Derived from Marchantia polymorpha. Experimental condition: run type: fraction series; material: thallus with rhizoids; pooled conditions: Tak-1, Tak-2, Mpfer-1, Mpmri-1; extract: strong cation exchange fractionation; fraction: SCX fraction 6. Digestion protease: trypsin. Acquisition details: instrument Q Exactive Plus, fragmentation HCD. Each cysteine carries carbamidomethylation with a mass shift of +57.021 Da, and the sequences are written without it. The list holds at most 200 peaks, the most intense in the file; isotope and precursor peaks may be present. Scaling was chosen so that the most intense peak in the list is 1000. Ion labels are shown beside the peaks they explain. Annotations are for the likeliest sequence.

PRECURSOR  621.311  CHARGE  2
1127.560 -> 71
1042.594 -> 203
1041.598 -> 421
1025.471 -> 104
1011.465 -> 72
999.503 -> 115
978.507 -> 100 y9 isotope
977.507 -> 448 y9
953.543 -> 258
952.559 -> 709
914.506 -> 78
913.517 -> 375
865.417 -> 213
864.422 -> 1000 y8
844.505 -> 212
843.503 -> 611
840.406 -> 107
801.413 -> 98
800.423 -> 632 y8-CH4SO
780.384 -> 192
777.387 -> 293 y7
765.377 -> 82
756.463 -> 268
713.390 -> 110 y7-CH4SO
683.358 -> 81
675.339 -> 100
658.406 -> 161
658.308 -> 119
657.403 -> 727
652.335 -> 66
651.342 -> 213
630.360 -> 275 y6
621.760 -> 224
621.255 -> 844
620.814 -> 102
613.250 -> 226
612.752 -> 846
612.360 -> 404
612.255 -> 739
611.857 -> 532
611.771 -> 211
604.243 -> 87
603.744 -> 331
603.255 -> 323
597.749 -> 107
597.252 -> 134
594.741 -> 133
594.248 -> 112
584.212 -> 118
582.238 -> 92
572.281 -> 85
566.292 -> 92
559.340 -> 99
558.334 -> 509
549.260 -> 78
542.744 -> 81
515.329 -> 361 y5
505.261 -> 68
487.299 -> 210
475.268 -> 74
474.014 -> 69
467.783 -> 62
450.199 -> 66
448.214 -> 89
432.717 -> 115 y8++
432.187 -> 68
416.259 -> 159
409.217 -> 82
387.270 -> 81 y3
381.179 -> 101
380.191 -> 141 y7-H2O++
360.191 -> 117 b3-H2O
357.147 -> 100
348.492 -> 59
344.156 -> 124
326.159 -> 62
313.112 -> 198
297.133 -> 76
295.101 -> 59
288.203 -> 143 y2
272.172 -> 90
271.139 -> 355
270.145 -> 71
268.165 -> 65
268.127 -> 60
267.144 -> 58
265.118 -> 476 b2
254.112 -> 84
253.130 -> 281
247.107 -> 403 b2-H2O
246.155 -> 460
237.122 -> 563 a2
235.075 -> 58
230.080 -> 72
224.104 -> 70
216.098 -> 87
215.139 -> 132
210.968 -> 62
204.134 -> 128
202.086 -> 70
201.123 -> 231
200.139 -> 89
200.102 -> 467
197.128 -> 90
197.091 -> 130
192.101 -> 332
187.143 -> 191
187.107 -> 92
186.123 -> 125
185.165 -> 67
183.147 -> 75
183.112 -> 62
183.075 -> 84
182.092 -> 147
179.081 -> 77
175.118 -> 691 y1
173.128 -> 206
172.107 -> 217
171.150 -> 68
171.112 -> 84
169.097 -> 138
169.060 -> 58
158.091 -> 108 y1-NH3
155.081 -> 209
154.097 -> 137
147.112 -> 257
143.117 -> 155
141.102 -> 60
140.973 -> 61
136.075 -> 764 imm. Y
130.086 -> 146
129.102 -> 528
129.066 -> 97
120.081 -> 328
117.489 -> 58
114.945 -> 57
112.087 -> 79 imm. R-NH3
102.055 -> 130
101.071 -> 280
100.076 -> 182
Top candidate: YTISM[Oxidation]DGAVLR [0.99]
Calculated mass: 1240.6122 Da; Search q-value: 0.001; From protein: Riboflavin biosynthesis protein PYRD, chloroplastic (AXG93_977s1250, A0A176WBS8); Taxon: Marchantia polymorpha; Measured neutral mass: 1240.607 Da; Stretches of unproven order: Y1-T2, G7-A8